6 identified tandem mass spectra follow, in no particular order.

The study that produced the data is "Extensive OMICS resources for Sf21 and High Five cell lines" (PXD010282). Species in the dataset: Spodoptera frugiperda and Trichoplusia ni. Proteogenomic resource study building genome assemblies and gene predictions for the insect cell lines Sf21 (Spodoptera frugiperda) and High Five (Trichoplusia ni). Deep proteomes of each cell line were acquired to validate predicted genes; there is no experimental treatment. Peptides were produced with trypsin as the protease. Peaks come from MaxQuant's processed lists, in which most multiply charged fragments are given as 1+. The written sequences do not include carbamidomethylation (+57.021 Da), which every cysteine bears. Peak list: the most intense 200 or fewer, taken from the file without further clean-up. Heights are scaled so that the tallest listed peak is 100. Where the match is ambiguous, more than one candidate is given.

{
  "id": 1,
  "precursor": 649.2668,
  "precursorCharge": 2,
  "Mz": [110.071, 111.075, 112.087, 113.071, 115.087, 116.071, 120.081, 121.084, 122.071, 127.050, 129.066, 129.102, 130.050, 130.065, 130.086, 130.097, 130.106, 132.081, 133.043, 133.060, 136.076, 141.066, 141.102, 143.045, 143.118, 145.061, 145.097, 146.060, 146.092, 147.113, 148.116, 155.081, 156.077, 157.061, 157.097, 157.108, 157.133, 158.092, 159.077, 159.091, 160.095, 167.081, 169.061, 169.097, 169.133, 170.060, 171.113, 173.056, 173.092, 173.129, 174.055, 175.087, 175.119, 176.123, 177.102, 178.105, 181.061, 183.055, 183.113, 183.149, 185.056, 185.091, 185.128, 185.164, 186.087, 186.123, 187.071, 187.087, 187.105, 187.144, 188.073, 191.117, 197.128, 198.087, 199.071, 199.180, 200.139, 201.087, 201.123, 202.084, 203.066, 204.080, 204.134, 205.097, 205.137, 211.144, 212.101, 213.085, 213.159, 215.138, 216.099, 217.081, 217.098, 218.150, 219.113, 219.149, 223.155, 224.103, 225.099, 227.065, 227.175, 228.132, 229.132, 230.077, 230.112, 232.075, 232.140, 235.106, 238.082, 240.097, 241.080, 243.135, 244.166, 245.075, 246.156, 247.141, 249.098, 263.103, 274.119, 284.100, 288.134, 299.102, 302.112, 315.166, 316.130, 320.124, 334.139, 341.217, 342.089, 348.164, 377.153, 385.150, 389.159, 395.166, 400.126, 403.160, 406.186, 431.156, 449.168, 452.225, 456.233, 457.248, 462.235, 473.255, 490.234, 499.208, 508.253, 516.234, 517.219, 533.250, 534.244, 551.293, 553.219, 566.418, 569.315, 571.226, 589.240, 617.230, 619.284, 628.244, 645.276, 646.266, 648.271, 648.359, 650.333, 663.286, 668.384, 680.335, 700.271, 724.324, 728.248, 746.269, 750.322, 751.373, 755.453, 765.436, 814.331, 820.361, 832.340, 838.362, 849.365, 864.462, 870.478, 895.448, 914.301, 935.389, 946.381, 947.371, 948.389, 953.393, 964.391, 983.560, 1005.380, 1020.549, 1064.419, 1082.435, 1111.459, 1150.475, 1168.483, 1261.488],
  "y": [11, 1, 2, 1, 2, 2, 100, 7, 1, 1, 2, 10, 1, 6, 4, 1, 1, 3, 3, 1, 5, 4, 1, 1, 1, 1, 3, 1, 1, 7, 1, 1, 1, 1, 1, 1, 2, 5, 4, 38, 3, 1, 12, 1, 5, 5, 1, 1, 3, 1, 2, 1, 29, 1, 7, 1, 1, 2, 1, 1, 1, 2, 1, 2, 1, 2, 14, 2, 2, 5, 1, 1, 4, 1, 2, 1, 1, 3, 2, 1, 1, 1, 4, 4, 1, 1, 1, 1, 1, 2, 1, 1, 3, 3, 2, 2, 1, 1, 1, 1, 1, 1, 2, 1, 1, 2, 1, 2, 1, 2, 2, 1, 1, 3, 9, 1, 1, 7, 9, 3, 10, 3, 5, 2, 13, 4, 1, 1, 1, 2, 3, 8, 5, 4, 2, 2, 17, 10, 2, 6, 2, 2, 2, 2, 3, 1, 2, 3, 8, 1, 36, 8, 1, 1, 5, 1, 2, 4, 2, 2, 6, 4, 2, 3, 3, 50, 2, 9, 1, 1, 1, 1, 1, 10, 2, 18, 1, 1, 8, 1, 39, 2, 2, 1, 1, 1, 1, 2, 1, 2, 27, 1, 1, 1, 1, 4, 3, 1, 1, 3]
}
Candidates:
- EGFDWEQCAR (prob. 0.99)
Formula: C55H76N16O19S; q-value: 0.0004; Measured neutral mass: 1296.519 Da
Identified fragments: immonium F 120.081; y5 663.286; y6 849.365; immonium W 159.091; y4 534.244; y1 175.119; y7 964.391; y3 406.186; b2 187.071; b3-H2O 316.130; b2-H2O 169.061; b4-H2O 431.156; y2 246.156; internal-DW-CO 274.119; y6-NH3 832.340; y4-NH3 517.219; immonium F iso1 121.084; internal-GF-CO 177.102; internal-FD 263.103; y5-H2O 645.276; y1-NH3 158.092; internal-DW 302.112; y3-NH3 389.159; y5-NH3 646.266; b5-H2O 617.230; internal-GFD 320.124; a2 159.077; internal-GF 205.097; y8 1111.459; immonium W iso1 160.095; y4-H2O 516.234; immonium C(cam) 133.043; internal-FD-CO 235.106; y2-NH3 229.132; immonium R-NH3 112.087; y7-NH3 947.371; internal-CA 232.075; b4 449.168; y7-H2O 946.381; b3 334.139; y1 iso1 176.123; y9 1168.483; y1-H2O 157.108; internal-CA-CO 204.080; b6-H2O 746.269; internal-GF-CO iso1 178.105; y9-H2O 1150.475

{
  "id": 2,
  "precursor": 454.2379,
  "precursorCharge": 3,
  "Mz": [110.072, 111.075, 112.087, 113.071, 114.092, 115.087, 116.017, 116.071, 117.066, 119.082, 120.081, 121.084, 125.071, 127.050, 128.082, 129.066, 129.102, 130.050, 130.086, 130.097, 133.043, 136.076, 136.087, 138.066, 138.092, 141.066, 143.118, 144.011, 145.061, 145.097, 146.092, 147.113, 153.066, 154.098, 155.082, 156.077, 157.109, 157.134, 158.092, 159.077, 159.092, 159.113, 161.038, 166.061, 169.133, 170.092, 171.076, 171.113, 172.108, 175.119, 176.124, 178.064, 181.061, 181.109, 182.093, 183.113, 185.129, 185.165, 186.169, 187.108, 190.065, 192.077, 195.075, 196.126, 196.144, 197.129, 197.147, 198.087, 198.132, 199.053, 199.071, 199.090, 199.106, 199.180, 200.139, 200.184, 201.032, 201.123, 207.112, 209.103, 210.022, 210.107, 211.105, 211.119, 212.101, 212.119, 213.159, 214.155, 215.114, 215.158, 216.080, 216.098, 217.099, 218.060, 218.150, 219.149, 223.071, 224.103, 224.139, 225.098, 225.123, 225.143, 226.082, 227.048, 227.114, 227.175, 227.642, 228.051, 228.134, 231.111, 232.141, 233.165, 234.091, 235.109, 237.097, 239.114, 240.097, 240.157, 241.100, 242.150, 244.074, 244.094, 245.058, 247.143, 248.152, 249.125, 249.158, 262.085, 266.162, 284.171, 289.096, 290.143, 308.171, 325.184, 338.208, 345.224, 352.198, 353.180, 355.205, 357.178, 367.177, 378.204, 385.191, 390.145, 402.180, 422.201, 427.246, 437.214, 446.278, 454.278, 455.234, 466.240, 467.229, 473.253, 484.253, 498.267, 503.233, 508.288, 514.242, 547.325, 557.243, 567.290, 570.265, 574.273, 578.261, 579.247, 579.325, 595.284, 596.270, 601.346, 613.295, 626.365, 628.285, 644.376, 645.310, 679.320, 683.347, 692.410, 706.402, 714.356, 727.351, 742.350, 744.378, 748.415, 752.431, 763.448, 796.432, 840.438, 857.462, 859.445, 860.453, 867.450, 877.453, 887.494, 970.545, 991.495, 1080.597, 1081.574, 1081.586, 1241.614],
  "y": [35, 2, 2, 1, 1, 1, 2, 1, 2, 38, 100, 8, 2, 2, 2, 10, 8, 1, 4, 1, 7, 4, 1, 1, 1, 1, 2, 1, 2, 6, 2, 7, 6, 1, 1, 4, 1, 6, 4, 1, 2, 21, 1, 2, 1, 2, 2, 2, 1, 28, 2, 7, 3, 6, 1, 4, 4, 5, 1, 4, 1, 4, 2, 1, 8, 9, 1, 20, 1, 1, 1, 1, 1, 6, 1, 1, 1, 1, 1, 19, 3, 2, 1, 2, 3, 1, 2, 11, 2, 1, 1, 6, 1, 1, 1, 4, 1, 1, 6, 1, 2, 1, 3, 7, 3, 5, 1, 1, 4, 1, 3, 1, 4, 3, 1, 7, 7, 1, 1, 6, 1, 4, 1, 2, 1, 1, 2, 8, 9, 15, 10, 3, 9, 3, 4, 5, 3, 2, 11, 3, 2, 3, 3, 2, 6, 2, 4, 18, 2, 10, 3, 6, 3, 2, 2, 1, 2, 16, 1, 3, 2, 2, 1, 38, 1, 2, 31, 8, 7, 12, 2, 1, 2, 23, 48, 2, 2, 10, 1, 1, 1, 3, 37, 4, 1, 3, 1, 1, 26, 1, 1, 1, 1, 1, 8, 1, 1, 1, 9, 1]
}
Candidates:
- QQLNEFFVAHK (prob. 0.99)
Formula: C63H93N17O17; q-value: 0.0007; Measured neutral mass: 1359.692 Da
Identified fragments: immonium F 120.081; immonium H 110.072; y2 284.171; y5 601.346; y3 355.205; internal-VAH 308.171; y2-H2O 266.162; b5-H2O 595.284; immonium F iso1 121.084; y1-H2O 129.102; b2-NH3 240.097; y1 147.113; b5-NH3 596.270; b2-H2O 239.114; b4-H2O 466.240; y6 748.415; y1-NH3 130.086; b3-H2O 352.198; b4-NH3 467.229; internal-LNE 357.178; b6-H2O 742.350; b3-NH3 353.180; b5 613.295; immonium H iso1 111.075; b4 484.253; y7-H2O 859.445; y7 877.453; y8 991.495; y4^2 227.642; y7-H2O iso1 860.453; b2-NH3 iso1 241.100

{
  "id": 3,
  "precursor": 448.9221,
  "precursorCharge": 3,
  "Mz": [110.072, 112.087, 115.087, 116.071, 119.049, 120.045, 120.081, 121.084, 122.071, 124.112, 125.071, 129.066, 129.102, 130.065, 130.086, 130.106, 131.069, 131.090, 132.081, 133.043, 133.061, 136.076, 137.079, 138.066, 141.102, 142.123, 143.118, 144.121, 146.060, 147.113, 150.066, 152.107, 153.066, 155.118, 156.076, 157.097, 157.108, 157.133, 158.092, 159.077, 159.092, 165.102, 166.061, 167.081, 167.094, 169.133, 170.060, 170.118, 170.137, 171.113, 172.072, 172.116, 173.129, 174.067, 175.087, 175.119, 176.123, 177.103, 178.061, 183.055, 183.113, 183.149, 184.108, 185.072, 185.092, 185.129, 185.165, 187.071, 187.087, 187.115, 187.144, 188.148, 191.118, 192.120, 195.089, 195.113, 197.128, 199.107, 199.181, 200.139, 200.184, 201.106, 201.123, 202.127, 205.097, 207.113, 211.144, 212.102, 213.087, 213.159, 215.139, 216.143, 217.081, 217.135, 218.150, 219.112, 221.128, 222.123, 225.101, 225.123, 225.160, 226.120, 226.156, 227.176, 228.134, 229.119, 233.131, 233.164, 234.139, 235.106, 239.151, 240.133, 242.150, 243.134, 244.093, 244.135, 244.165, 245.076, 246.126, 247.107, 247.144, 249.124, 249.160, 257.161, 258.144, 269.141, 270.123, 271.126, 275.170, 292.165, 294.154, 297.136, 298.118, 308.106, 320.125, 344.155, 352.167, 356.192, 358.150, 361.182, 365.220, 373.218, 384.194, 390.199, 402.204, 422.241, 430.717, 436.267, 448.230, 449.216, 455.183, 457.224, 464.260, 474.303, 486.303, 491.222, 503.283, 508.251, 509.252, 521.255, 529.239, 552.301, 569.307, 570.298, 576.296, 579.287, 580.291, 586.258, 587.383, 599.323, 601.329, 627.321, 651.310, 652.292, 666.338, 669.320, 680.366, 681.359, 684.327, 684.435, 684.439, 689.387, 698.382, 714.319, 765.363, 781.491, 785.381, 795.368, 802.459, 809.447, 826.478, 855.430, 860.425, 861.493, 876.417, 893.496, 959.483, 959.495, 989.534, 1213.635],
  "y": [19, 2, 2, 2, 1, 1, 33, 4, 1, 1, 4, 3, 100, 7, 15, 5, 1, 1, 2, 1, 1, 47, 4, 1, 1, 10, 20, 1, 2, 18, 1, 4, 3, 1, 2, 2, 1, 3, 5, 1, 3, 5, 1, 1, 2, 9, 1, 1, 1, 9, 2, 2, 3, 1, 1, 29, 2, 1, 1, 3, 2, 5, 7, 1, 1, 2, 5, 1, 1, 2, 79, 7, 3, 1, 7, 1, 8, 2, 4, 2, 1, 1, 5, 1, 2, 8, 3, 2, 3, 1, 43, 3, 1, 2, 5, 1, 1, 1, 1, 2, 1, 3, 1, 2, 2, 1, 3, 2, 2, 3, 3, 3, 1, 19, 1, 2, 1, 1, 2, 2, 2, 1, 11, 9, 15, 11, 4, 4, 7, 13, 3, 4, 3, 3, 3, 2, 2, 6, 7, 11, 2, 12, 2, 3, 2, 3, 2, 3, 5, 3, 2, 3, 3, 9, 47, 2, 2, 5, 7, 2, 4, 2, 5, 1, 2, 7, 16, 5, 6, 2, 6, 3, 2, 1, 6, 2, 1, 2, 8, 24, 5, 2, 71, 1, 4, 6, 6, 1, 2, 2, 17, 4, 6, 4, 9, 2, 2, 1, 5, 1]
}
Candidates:
- LELYKPDLPTR (prob. 0.99)
Formula: C62H101N15O18; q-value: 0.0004; Measured neutral mass: 1343.744 Da
Identified fragments: y6 698.382; y4 486.303; immonium Y 136.076; a2 215.139; y1 175.119; b2 243.134; y7 826.478; y5-H2O^2 292.165; y3 373.218; y5 601.329; y3-NH3 356.192; y8 989.534; y1-NH3 158.092; immonium Y iso1 137.079; a2 iso1 216.143; y1 iso1 176.123; y7-NH3 809.447; b2 iso1 244.135; b2-H2O 225.123; y6-NH3 681.359; y3^2 187.115; immonium R-NH3 112.087; y6-H2O 680.366; y1-H2O 157.108

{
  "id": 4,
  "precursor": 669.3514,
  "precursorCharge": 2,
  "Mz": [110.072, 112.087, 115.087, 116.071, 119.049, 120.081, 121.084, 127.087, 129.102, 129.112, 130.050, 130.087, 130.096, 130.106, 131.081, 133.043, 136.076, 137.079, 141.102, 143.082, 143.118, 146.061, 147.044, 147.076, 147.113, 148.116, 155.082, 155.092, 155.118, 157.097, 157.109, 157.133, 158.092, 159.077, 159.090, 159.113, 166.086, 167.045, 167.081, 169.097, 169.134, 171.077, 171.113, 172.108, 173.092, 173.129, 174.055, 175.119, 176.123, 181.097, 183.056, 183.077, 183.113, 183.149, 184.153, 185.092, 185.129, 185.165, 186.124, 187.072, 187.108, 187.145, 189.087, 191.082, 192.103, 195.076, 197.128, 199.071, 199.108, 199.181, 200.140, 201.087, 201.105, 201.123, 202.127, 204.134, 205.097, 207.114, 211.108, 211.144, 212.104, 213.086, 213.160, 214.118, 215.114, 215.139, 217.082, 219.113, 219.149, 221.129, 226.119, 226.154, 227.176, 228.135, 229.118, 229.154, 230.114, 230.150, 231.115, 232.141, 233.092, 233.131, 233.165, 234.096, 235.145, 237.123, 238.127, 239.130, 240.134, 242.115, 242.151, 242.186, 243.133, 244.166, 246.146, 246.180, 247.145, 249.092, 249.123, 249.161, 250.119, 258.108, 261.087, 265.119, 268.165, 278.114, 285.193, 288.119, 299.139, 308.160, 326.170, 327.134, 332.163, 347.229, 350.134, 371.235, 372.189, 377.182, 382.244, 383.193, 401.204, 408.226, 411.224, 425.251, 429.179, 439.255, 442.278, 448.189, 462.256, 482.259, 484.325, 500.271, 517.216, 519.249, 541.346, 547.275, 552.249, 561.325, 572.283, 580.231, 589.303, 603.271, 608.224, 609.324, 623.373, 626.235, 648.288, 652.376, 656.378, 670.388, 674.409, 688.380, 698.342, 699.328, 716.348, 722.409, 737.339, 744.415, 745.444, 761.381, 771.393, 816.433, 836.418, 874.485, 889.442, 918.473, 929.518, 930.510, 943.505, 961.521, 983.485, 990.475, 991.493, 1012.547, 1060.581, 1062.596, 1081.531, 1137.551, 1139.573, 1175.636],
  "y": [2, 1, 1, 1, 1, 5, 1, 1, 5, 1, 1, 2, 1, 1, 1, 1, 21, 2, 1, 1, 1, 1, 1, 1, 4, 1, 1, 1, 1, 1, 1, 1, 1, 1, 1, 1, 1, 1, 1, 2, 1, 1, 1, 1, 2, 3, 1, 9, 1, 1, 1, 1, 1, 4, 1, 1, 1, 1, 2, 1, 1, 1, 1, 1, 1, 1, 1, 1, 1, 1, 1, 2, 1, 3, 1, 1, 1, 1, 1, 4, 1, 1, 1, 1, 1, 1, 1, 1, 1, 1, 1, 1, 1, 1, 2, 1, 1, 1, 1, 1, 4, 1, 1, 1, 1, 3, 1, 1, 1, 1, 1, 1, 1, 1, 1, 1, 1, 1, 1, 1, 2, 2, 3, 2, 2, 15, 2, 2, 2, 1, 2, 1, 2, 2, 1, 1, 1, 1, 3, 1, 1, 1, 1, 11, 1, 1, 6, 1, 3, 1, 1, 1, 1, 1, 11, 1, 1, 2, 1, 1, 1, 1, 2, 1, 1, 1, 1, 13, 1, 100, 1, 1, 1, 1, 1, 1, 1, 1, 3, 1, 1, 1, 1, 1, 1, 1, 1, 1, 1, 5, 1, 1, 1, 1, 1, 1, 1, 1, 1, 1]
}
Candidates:
- YNVSEALVDTVK (prob. 0.99)
Formula: C59H96N14O21; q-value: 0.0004; Measured neutral mass: 1336.688 Da
Identified fragments: immonium Y 136.076; b2 278.114; y1-H2O 129.102; y9 961.521; y1 147.113; b2-NH3 261.087; y4 462.256; y7 745.444; y3 347.229; y1-NH3 130.087; internal-SEA 288.119; y5 561.325; immonium Y iso1 137.079; a2 250.119; y8 874.485; y6 674.409; y10 1060.581; internal-SEAL 401.204; b3 377.182; y2 246.180; y2-NH3 229.154; y9-H2O 943.505; y1 iso1 148.116

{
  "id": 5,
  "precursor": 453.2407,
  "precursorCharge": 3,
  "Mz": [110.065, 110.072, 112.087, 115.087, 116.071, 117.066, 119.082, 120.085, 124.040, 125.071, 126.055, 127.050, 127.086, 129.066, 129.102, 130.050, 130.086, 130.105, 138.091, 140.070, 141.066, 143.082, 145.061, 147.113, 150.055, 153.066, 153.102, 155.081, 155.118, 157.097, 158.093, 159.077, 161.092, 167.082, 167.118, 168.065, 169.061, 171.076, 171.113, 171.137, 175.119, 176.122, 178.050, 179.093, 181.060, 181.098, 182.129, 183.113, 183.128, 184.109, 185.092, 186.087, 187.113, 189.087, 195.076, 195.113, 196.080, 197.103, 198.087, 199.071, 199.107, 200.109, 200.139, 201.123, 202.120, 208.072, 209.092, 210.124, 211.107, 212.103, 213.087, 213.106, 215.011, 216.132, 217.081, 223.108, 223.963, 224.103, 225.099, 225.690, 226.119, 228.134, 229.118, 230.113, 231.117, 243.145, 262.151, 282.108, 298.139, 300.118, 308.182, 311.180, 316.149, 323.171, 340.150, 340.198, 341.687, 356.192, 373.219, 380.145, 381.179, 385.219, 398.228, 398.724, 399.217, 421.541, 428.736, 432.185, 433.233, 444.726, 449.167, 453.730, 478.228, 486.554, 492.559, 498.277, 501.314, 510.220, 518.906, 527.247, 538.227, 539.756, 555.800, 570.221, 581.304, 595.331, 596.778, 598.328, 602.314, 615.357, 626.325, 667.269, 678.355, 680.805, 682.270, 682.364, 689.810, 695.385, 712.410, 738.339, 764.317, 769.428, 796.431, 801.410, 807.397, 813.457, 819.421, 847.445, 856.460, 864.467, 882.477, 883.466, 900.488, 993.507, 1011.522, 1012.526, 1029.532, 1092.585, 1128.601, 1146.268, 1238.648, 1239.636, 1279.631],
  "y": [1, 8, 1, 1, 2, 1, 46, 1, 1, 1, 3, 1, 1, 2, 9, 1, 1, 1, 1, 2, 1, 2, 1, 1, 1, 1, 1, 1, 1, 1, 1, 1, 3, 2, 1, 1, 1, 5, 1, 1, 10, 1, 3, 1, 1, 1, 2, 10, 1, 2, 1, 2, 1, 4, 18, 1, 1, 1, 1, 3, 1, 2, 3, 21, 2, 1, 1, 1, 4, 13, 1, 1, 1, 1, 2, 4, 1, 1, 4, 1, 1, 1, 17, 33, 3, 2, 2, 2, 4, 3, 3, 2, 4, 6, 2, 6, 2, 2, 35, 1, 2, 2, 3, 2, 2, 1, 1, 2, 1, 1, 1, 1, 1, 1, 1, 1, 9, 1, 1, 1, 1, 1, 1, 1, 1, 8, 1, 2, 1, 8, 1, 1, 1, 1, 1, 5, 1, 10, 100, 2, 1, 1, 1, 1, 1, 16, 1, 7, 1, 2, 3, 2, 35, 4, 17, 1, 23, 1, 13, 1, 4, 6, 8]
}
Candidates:
- TQVESTPNKPTR (prob. 0.99)
Formula: C56H96N18O21; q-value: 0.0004; Measured neutral mass: 1356.700 Da
Identified fragments: y6 712.410; y3 373.219; y8 900.488; b2 230.113; y9 1029.532; internal-VE-CO 201.123; internal-VE 229.118; y9-H2O 1011.522; y7 813.457; b2-H2O 212.103; y10 1128.601; y6-NH3 695.385; y1 175.119; y4 501.314; y5 615.357; internal-PNK 340.198; y11-NH3 1239.636; internal-ST-H2O 171.076; internal-VE-H2O 211.107; y11-H2O 1238.648; internal-ST 189.087; internal-VES 316.149; internal-VES-H2O 298.139; b2 iso1 231.117; internal-ST-CO 161.092; y8-H2O 882.477; y7-H2O^2 398.228; internal-QV-CO 200.139; y5^2 308.182; internal-ES-H2O 199.071; a2 202.120; y3-NH3 356.192; y8-NH3 883.466; internal-ES 217.081; internal-NK 243.145; y5-NH3 598.328; b2-NH3 213.087; y1-NH3 158.093; y3^2 187.113; internal-TP 199.107; immonium R-NH3 112.087; internal-TP-CO 171.113; b5-H2O 527.247; y10-H2O^2 555.800; b2-H2O iso1 213.106; y7-NH3 796.431; y9-H2O iso1 1012.526; internal-TP-H2O 181.098; y1 iso1 176.122; internal-QV 228.134

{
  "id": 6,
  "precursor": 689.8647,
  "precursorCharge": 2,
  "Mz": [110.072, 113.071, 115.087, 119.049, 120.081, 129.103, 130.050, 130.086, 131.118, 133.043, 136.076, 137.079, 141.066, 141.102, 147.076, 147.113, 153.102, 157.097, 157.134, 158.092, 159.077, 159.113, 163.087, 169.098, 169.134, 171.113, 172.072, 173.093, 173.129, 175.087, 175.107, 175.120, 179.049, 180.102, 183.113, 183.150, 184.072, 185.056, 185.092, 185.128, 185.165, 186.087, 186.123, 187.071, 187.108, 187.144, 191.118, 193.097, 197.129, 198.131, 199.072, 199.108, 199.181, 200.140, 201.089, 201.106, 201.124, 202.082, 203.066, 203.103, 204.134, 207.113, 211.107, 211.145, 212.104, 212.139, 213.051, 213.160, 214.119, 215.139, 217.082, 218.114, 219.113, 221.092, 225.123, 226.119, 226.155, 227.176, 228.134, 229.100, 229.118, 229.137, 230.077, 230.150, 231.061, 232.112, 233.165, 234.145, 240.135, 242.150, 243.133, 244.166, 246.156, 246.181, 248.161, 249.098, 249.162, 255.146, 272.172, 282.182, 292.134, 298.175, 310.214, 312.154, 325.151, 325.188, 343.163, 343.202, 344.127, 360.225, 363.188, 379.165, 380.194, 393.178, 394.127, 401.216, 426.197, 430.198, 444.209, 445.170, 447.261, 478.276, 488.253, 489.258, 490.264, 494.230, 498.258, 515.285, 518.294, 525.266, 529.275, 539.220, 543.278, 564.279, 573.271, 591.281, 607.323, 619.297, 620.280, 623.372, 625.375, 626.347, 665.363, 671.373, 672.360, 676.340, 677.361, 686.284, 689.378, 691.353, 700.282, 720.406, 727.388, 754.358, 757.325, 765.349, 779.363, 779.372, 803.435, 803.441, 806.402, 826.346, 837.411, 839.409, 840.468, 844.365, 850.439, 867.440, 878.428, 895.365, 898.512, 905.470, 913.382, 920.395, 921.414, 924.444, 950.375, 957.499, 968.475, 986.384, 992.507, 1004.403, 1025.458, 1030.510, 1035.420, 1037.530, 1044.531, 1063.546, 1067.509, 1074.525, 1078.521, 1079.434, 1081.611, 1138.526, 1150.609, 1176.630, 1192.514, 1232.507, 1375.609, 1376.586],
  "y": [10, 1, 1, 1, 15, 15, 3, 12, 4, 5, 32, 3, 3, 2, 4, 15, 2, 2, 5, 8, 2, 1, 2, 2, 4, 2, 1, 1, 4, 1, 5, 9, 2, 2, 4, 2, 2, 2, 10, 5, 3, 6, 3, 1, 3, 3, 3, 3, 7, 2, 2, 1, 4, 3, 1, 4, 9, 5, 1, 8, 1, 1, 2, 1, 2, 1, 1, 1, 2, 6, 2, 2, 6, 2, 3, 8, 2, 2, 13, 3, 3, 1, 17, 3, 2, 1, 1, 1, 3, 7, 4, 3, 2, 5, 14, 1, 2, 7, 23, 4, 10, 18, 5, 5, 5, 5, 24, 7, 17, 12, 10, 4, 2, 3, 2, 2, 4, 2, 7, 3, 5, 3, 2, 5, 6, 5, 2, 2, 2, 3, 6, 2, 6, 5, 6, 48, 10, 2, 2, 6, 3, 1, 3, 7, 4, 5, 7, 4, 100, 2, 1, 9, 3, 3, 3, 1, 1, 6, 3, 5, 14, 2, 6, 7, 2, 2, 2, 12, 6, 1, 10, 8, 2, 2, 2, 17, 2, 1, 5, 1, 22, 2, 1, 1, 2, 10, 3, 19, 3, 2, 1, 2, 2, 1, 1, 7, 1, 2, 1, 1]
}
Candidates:
- TTLASVELYEPR (prob. 0.99)
Formula: C61H99N15O21; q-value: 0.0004; Measured neutral mass: 1377.715 Da
Identified fragments: immonium Y 136.076; y2 272.172; y8 992.507; y9 1063.546; b3-H2O 298.175; y6 806.402; b2-H2O 185.092; y1 175.120; y1-NH3 158.092; b2 203.103; y7 905.470; y10 1176.630; y5 677.361; y2-NH3 255.146; a2 175.107; y4 564.279; immonium Y iso1 137.079; y3 401.216